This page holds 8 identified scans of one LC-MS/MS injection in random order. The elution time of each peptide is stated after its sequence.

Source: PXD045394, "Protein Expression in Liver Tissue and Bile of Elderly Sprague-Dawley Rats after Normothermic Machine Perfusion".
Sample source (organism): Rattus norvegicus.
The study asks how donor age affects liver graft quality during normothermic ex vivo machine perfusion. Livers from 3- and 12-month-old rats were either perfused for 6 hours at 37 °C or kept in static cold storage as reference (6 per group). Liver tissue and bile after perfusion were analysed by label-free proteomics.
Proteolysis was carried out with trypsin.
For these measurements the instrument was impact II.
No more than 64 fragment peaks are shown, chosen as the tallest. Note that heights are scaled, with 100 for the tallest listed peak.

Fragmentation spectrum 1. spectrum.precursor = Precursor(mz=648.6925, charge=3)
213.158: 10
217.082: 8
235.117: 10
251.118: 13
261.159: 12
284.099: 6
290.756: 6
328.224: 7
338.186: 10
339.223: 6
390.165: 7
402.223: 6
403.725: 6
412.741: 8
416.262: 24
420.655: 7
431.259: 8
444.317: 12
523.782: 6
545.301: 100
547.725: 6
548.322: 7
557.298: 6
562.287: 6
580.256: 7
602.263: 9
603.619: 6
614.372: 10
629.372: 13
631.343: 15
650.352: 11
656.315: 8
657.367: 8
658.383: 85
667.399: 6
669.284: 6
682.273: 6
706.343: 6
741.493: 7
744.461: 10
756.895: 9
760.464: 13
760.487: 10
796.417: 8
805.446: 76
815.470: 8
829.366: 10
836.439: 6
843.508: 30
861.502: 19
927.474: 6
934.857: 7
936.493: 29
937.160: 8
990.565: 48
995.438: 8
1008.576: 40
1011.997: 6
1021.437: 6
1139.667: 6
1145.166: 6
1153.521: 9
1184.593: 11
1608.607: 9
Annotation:
416.262  y(3) +QLR
545.301  y(4) +E
658.383  y(5) +L
805.446  y(6) +F
936.493  y(7) +M
1184.593  y(9) +TF
213.158  b(2) +LV
548.322  b(5) +PHT
760.464  b(7) +VL
861.502  b(8) +T
431.259  b(8)(2+)
1008.576  b(9) +F
629.372  b(6)-H2O
843.508  b(8)-H2O
990.565  b(9)-H2O
235.117  internal-PH
261.159  internal-FL
Peptide call: LVPHTVLTFMFLEQLR [0.99]
Recorded at 93.7 min

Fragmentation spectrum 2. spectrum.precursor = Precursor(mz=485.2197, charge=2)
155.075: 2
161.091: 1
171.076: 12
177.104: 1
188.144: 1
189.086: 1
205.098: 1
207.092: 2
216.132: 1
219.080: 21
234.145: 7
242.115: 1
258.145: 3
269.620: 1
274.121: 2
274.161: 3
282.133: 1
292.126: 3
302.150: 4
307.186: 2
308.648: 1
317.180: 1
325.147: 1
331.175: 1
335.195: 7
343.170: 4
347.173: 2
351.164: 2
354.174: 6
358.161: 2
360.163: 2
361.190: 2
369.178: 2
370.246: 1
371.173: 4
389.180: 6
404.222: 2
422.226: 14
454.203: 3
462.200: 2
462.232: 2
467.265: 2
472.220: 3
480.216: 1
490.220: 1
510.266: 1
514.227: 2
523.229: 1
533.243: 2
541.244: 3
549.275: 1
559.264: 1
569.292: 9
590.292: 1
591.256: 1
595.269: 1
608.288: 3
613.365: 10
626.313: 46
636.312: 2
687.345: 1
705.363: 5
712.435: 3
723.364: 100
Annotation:
234.145  y(2) +SK
335.195  y(3) +T
422.226  y(4) +S
569.292  y(5) +F
626.313  y(6) +G
723.364  y(7) +P
216.132  y(2)-H2O
317.180  y(3)-H2O
404.222  y(4)-H2O
705.363  y(7)-H2O
219.080  a(2)
161.091  internal-ST-CO
171.076  internal-ST-H2O
177.104  internal-GF-CO
189.086  internal-ST
205.098  internal-GF
302.150  internal-PGF
389.180  internal-PGFS
Peptide call: DMPGFSTSK [0.99]
Recorded at 34.1 min

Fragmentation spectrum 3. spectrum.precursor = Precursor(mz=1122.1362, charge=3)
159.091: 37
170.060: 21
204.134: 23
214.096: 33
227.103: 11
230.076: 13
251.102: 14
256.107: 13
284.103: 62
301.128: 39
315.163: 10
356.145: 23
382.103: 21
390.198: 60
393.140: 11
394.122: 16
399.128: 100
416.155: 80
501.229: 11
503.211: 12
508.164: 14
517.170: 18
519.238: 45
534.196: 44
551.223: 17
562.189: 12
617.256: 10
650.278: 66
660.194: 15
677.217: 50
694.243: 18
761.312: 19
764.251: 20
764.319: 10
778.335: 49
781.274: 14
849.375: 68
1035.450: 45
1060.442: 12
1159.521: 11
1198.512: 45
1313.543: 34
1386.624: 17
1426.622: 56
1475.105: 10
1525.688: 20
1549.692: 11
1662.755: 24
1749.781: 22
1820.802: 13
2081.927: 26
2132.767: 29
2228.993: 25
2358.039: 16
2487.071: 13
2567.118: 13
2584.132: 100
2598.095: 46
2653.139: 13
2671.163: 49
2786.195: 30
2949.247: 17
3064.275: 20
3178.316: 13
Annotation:
204.134  y(2) +GK
390.198  y(4) +GE
519.238  y(5) +E
650.278  y(6) +M
778.335  y(7) +Q
849.375  y(8) +A
1035.450  y(9) +W
1198.512  y(10) +Y
1313.543  y(11) +D
1426.622  y(12) +L
1525.688  y(13) +V
1662.755  y(14) +H
1749.781  y(15) +S
1820.802  y(16) +A
2081.927  y(18) +NF
2228.993  y(19) +F
2358.039  y(20) +E
2487.071  y(21) +E
2584.132  y(22) +P
2671.163  y(23) +S
2786.195  y(24) +D
2949.247  y(25) +Y
3064.275  y(26) +D
3178.316  y(27) +N
301.128  b(2) +WN
416.155  b(3) +D
694.243  b(5) +YD
781.274  b(6) +S
315.163  y(3)-H2O
501.229  y(5)-H2O
761.312  y(7)-NH3
2567.118  y(22)-NH3
2653.139  y(23)-H2O
284.103  b(2)-NH3
399.128  b(3)-NH3
562.189  b(4)-NH3
677.217  b(5)-NH3
764.251  b(6)-NH3
227.103  internal-PE
230.076  internal-ND
356.145  internal-PEE
393.140  internal-NDY
394.122  internal-DYD
503.211  internal-PEEF
508.164  internal-NDYD
617.256  internal-PEEFN
764.319  internal-PEEFNF
159.091  imm W
Peptide call: WNDYDSPEEFNFASHVLDYWAQMEGEGK [0.99]
Recorded at 100.2 min

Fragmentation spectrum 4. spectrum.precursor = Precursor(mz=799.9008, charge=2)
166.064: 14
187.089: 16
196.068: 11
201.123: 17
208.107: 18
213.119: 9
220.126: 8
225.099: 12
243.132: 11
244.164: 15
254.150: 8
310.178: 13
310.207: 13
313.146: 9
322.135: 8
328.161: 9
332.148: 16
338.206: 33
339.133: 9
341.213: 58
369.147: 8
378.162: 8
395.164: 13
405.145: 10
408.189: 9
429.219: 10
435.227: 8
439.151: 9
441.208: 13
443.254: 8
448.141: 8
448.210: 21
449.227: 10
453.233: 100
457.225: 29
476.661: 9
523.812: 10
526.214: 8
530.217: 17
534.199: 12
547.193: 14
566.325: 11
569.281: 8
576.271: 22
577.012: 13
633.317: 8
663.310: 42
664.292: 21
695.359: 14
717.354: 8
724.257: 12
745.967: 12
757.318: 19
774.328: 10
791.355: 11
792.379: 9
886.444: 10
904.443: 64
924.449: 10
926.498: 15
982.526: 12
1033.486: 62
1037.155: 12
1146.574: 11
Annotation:
448.210  y(4)
576.271  y(5) +Q
663.310  y(6) +S
791.355  y(7) +Q
904.443  y(8) +L
1033.486  y(9) +E
1146.574  y(10) +L
338.206  b(3) +[Gln->pyro-Glu]-QLL
453.233  b(4) +D
566.325  b(5) +L
695.359  b(6) +E
774.328  y(7)-NH3
886.444  y(8)-H2O
435.227  b(4)-H2O
310.207  a(3)
243.132  internal-LE
Peptide call: [Gln->pyro-Glu]-QLLDLELQSQGESR [0.99]
Recorded at 81.3 min

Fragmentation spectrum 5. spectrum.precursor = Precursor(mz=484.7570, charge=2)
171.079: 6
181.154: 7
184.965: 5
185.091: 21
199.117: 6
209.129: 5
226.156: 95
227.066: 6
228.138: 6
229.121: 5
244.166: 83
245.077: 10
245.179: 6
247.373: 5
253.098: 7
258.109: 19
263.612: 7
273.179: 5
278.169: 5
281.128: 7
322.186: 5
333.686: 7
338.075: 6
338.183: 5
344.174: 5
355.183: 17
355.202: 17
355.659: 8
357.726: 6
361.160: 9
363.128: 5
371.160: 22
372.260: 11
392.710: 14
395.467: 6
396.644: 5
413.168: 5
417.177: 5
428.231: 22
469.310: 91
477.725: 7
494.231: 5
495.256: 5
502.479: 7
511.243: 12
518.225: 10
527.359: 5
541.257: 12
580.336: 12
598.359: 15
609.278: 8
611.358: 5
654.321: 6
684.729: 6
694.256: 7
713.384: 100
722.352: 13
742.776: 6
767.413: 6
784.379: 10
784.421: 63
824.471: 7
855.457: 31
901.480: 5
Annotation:
244.166  y(2) +PK
372.260  y(3) +K
469.310  y(4) +P
598.359  y(5) +E
713.384  y(6) +D
784.421  y(7) +A
392.710  y(7)(2+)
855.457  y(8) +A
428.231  y(8)(2+)
185.091  b(2) +[Acetyl]-AA
371.160  b(4) +AD
226.156  y(2)-H2O
580.336  y(5)-H2O
228.138  a(3)
227.066  internal-DE-H2O
245.077  internal-DE
258.109  internal-AAD
413.168  internal-ADEP
Peptide call: [Acetyl]-AAADEPKPK [0.99]
Recorded at 15.3 min

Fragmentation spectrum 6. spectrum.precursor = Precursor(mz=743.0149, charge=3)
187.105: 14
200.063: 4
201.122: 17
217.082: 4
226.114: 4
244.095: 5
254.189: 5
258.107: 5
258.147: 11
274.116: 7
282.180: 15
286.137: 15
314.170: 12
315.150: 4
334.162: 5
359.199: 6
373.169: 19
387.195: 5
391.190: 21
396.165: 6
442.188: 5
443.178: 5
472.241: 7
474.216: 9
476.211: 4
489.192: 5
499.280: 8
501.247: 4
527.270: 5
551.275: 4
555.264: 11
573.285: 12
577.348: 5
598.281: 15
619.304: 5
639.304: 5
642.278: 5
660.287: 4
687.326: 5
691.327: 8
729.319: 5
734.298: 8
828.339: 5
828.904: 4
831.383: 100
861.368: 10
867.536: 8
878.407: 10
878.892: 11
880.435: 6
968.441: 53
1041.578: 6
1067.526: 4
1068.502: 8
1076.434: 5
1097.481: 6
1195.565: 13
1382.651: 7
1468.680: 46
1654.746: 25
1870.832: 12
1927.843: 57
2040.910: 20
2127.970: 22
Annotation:
391.190  y(3) +SER
619.304  y(5) +ID
831.383  y(7) +PD
968.441  y(8) +H
1067.526  y(9) +V
1195.565  y(10) +Q
598.281  y(10)(2+)
691.327  y(11)(2+) +W
1468.680  y(12) +S
1654.746  y(13) +W
878.407  y(14)(2+) +T
1870.832  y(15) +D
1927.843  y(16) +G
2040.910  y(17) +L
2127.970  y(18) +S
187.105  b(2) +VS
472.241  b(5) +LGD
573.285  b(6) +T
489.192  y(4)-NH3
476.211  y(8)-NH3(2+)
282.180  b(3)-H2O
201.122  internal-SL
217.082  internal-DT
258.147  internal-SLG
274.116  internal-WS
286.137  internal-LGD
373.169  internal-SLGD
501.247  internal-SWQV
551.275  internal-WQVH
Peptide call: VSLGDTWSWQVHPDIDSER [0.99]
Recorded at 71.3 min

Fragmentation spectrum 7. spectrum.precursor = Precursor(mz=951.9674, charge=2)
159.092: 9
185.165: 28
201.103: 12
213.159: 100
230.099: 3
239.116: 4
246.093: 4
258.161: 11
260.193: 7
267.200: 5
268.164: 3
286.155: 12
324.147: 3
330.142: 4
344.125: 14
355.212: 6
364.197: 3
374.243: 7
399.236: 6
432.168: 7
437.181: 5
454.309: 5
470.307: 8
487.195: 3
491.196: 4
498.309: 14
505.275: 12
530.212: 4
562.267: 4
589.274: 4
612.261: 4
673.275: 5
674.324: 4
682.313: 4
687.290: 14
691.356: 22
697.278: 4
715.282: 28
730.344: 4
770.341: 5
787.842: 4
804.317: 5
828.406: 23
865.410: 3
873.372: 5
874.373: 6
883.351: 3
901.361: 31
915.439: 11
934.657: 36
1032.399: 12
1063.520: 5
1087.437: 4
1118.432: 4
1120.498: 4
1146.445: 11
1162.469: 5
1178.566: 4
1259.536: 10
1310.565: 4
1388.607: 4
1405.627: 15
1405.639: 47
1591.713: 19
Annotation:
260.193  y(2) +IK
374.243  y(3) +N
505.275  y(4) +M
691.356  y(5) +W
828.406  y(6) +H
915.439  y(7) +S
589.274  y(9)(2+) +DF
1405.639  y(11) +PM
1591.713  y(12) +W
213.159  b(2) +VL
498.309  b(4) +VW
674.324  y(5)-NH3
1388.607  y(11)-NH3
787.842  y(12)-NH3(2+)
185.165  a(2)
470.307  a(4)
258.161  internal-VW-CO
286.155  internal-VW
324.147  internal-HW
344.125  internal-PMD
399.236  internal-LVW
432.168  internal-WMN
487.195  internal-DFSH
491.196  internal-PMDF
715.282  internal-PMDFSH
159.092  imm W
Peptide call: VLVWPMDFSHWMNIK [0.99]
Recorded at 97.1 min

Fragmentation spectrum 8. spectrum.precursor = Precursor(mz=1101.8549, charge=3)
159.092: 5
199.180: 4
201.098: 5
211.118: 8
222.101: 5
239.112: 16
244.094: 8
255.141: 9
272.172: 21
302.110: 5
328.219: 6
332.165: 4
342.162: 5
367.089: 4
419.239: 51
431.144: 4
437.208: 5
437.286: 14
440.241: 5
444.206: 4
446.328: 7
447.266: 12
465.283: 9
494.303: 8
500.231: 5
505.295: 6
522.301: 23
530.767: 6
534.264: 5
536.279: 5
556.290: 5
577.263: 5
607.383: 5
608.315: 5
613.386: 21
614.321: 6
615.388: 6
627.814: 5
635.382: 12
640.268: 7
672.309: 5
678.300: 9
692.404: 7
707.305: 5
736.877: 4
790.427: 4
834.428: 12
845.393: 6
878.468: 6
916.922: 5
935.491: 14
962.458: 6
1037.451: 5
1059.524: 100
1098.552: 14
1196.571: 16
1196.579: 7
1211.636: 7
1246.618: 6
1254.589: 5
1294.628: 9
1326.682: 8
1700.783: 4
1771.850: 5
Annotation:
272.172  y(2) +PR
419.239  y(3) +F
534.264  y(4) +D
962.458  y(7) +EWL
1059.524  y(8) +P
1196.579  y(9) +H
1700.783  y(14)
328.219  b(3) +LIT
465.283  b(4) +H
522.301  b(5) +G
635.382  b(6) +L
692.404  b(7) +G
878.468  b(9) +GE
935.491  b(10) +G
1098.552  b(11) +Y
1211.636  b(12) +L
736.877  b(14)(2+) +NF
255.141  y(2)-NH3
447.266  b(4)-H2O
199.180  a(2)
437.286  a(4)
494.303  a(5)
211.118  internal-TH-CO
239.112  internal-TH
159.092  imm W
Peptide call: LITHGLGGEGYLNFMGNEFGHPEWLDFPR [0.99]
Recorded at 94.0 min